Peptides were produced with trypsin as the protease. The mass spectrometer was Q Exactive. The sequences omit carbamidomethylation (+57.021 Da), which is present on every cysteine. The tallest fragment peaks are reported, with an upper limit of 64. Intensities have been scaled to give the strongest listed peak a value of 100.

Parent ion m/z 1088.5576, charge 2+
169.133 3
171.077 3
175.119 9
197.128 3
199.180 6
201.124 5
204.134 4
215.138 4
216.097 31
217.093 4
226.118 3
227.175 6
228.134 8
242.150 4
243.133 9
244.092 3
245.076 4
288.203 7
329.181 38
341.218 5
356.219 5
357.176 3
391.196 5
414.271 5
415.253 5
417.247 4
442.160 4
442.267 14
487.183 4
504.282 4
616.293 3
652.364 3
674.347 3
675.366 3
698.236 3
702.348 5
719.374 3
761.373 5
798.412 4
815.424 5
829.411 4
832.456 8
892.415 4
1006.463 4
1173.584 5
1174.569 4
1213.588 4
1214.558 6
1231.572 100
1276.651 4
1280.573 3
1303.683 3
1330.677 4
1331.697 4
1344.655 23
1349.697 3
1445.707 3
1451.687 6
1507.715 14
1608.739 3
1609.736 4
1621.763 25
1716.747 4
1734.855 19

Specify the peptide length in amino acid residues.
Number of residues: 18.

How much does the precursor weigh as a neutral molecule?
Multiplying (m/z − 1.00728) by 2 gives a neutral mass of 2175.101 Da.

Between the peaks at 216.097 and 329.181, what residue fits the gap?
That is a gap of 113.084, so it matches leucine or isoleucine (L/I) (residue mass 113.084).

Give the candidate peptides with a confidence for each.
TNLIINYLPQNMSQEELR - 0.99

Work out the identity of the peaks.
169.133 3 ?
171.077 3 ?
175.119 9 y1
197.128 3 ?
199.180 6 internal LI-CO
201.124 5 ?
204.134 4 ?
215.138 4 internal EL-CO
216.097 31 b2
217.093 4 ?
226.118 3 internal PQ
227.175 6 internal LI
228.134 8 internal NL
242.150 4 ?
243.133 9 internal EL
244.092 3 ?
245.076 4 ?
288.203 7 y2
329.181 38 b3
341.218 5 internal NLI
356.219 5 ?
357.176 3 ?
391.196 5 internal INY
414.271 5 a4
415.253 5 ?
417.247 4 y3
442.160 4 ?
442.267 14 b4
487.183 4 ?
504.282 4 internal IINY
616.293 3 y10 2+
652.364 3 b6-NH3
674.347 3 y5
675.366 3 ?
698.236 3 ?
702.348 5 ?
719.374 3 ?
761.373 5 y6
798.412 4 ?
815.424 5 b7-NH3
829.411 4 ?
832.456 8 b7
892.415 4 y7
1006.463 4 y8
1173.584 5 ?
1174.569 4 ?
1213.588 4 ?
1214.558 6 y10-NH3
1231.572 100 y10
1276.651 4 ?
1280.573 3 ?
1303.683 3 ?
1330.677 4 ?
1331.697 4 ?
1344.655 23 y11
1349.697 3 ?
1445.707 3 ?
1451.687 6 ?
1507.715 14 y12
1608.739 3 ?
1609.736 4 ?
1621.763 25 y13
1716.747 4 ?
1734.855 19 y14

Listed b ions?
b2, b3, b4 and b7.

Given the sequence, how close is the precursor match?
The theoretical m/z is 1088.5570, which gives an error of +0.6 ppm.